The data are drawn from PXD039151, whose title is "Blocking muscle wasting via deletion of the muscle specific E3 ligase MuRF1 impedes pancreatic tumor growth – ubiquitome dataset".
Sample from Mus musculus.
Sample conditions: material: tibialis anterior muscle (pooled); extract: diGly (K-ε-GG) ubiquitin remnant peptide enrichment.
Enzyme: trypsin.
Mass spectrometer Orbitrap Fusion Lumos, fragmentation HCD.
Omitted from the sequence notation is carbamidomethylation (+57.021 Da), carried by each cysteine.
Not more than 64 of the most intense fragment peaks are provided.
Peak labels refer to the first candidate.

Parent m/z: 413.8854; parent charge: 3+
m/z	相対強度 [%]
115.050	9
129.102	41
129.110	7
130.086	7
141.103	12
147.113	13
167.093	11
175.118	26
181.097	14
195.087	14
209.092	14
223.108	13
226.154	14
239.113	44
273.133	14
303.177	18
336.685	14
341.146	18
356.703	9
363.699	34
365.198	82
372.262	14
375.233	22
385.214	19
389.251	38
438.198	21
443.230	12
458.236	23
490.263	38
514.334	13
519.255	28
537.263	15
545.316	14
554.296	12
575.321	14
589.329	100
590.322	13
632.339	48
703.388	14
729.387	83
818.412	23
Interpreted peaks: {"y1": 175.118, "y2": 303.177, "y3": 545.316, "y4": 632.339, "y5": 703.388, "y6": 818.412, "y7^2": 458.236, "b5": 537.263, "b2-NH3": 209.092, "b5-H2O": 519.255}
Candidates, best first:
1. QPVPDASK(gg)QR (0.99)
Mods: a diglycine remnant of ubiquitin on K8; Monoisotopic mass: 1238.6367 Da; Mass error: -1.9 ppm; Backbone bonds with an ion: 7 of 9; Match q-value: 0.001; From protein: PDZ and LIM domain protein 7 (Pdlim7, Q3TJD7); Species: Mus musculus; Order taken from the database: Q1-V3